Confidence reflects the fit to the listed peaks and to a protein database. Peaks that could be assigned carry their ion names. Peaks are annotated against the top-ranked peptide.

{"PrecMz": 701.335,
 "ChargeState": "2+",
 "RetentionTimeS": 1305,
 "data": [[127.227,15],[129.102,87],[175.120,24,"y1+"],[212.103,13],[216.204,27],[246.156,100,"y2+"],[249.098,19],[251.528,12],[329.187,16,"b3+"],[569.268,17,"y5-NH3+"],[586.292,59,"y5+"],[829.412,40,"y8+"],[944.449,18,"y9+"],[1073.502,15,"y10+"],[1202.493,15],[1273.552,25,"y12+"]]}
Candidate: KAEEDSGVPQDAR
ID confidence: confident
Close rivals: n/a
PTMs: none
Chemical formula: C56H92N18O24
Theoretical neutral mass: 1400.6532 Da
Matched intensity: 62%
Bond coverage: 7 of 12
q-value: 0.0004
Residues the ladder does not order: A2-E3, S6-V8, P9-D11

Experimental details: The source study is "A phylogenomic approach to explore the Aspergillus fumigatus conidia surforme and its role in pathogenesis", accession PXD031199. Trypsin shaving of the conidial surface of four Aspergillus species (A. fumigatus, A. fischeri, A. oerlinghausenensis, A. lentulus) in resting and swollen (4 h germinated) conidia. The aim is to find surface proteins unique to A. fumigatus. Three biological replicates per species. Sample details: material: conidial surface peptides (trypsin shaving); medium: potato dextrose agar. Digestion protease: trypsin. Data acquired on Q Exactive HF.